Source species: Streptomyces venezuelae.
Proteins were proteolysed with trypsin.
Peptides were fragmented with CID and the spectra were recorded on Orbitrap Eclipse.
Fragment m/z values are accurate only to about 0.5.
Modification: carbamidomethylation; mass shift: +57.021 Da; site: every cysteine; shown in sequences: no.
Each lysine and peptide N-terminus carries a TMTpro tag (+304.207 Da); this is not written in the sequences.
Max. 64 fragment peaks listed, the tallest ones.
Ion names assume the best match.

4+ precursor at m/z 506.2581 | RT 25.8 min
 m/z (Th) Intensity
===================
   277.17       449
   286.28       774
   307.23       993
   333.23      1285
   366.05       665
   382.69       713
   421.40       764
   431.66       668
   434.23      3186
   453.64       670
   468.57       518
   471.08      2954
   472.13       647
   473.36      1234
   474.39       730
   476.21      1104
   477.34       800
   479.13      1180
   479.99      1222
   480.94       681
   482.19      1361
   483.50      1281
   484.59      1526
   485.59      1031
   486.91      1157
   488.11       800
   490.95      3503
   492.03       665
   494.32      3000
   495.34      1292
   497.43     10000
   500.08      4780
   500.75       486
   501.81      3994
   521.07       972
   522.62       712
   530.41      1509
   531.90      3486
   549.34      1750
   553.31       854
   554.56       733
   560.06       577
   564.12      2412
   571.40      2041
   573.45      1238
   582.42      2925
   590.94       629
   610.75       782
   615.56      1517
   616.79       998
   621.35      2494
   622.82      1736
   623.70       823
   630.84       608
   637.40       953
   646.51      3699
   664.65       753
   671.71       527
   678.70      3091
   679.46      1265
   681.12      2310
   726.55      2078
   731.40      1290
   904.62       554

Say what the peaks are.
501.81 parent-H2O 4+, 646.51 b9 2+, 531.90 b7 2+, 434.23 y4, 582.42 b8 2+, 726.55 b10 2+, 571.40 y5, 731.40 y6, 333.23 y3, 573.45 b8-H2O 2+, 637.40 b9-H2O 2+, 553.31 y5-H2O, 286.28 y5 2+

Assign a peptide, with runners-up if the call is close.
1. RSENATVTQCHTGTR - 99%

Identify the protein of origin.
Bifunctional protein FolD (folD, A0A5P2AQG5), residues 181 to 195.

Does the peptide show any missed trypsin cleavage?
1, on the C-terminal side of R1.

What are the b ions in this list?
b7, b8, b9 and b10.

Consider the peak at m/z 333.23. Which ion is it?
m/z 333.23 represents y3, namely the last 3 residues (GTR), charge 1+.